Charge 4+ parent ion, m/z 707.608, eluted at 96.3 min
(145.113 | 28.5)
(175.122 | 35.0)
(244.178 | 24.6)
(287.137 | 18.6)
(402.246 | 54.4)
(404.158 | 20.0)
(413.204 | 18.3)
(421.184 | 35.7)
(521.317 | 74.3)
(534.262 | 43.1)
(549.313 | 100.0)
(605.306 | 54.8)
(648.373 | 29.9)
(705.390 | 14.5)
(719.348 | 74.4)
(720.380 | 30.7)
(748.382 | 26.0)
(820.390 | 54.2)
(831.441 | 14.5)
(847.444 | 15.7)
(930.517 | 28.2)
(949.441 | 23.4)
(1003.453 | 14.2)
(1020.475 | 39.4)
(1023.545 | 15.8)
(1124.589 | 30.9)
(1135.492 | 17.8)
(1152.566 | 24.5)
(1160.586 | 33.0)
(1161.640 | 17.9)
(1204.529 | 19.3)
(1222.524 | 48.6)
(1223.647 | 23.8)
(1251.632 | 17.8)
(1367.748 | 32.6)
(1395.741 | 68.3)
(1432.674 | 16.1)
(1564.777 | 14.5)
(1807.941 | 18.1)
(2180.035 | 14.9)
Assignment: [+144.1021]-VTGFVGGSVGRPHPLSDAETNAIMDR, firm
Mods: an iTRAQ 4-plex tag on the N-terminus | Monoisotopic mass: 2826.4205 Da | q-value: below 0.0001 | Protein match: Transcription termination/antitermination protein NusG (nusG, A0A2W1KJN1) | Position in protein: 85-110 | Taxon: Acidithiobacillus ferrooxidans | Order taken from the database: T2-G3, G6-R11, P12-H13, P14-L15, M24-D25
Annotated peaks: 175.122 y1; 244.178 b1; 402.246 b3; 404.158 y3-NH3; 413.204 internal-PLSD; 421.184 y3; 521.317 a4; 534.262 y4; 549.313 b4; 605.306 y5; 648.373 b5; 719.348 y6; 820.390 y7; 831.441 b8-H2O; 930.517 b9-H2O; 949.441 y8; 1003.453 y9-NH3; 1020.475 y9; 1135.492 y10; 1161.640 b11; 1204.529 y11-H2O; 1222.524 y11; 1395.741 b13; 1432.674 y13; 1807.941 b17; 2180.035 y21

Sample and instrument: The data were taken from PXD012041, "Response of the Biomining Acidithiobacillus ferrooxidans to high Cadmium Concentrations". Sample source (organism): Acidithiobacillus ferrooxidans ATCC 53993. The sample: strain: ATCC 53993; material: cells; itraq mix: control (114), adapted to 100 mM CdSO4 (115), 60 min shock in 75 mM CdSO4 (116). Enzyme used for proteolysis: trypsin. Tandem mass spectra were obtained on TripleTOF 5600.